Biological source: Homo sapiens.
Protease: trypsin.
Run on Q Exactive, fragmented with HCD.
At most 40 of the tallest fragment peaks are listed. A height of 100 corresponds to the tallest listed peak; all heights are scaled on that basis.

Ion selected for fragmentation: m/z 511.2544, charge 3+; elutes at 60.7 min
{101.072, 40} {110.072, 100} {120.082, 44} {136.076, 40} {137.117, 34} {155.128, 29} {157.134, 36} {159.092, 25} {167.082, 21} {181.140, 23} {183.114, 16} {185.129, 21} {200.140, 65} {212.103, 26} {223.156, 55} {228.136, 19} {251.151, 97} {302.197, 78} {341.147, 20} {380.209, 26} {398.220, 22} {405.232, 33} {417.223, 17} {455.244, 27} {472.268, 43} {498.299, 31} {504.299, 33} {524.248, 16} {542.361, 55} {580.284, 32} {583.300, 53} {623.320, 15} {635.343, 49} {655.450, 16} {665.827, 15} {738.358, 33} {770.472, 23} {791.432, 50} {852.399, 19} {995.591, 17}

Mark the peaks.
  155.128 y1 +K(+8.01)
  302.197 y2 +F
  417.223 y3 +D
  580.284 y4 +Y
  738.358 y6 +SA
  852.399 y7 +N
  251.151 b2 +HL
  398.220 b3 +F
  455.244 b4 +G
  583.300 b5 +Q
  137.117 y1-H2O
  380.209 b3-H2O
  223.156 a2
  212.103 internal PN
  101.072 immonium Q
  110.072 immonium H
  120.082 immonium F
  136.076 immonium Y

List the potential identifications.
HLFGQPNSAYDFK(+8.01), 99%